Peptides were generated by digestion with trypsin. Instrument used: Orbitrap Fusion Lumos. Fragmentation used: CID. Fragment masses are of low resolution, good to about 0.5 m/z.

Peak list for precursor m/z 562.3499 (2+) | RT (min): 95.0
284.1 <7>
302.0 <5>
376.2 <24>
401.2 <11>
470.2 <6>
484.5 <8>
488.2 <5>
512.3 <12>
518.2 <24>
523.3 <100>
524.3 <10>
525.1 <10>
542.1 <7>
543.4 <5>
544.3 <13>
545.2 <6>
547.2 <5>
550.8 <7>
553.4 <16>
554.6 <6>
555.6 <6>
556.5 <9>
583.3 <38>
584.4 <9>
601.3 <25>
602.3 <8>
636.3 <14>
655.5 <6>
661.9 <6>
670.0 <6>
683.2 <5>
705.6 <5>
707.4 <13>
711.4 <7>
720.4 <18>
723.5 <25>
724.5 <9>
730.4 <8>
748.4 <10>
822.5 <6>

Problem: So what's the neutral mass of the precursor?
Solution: The neutral mass is 1122.685 Da, from (m/z − 1.00728) × 2.

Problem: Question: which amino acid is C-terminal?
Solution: Lysine (K).

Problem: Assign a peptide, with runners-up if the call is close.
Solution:
1) STIVSIFK(tmt) [99%]

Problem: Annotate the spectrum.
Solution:
- b_3-H2O, 284.1
- b_3, 302.0
- y_1, 376.2
- b_4, 401.2
- b_5-H2O, 470.2
- b_5, 488.2
- y_2, 523.3
- y_2 isotope, 524.3
- precursor-H2O(2+), 553.4
- b_6-H2O, 583.3
- b_6-H2O isotope, 584.4
- b_6, 601.3
- b_6 isotope, 602.3
- y_3, 636.3
- a_7, 720.4
- y_4, 723.5
- y_4 isotope, 724.5
- b_7-H2O, 730.4
- b_7, 748.4
- y_5, 822.5

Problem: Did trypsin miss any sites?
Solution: Zero.

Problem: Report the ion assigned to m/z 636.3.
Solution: m/z 636.3: y_3, the last 3 residues (IFK), charge 1+.

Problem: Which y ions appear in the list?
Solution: y1, y2, y3, y4 and y5.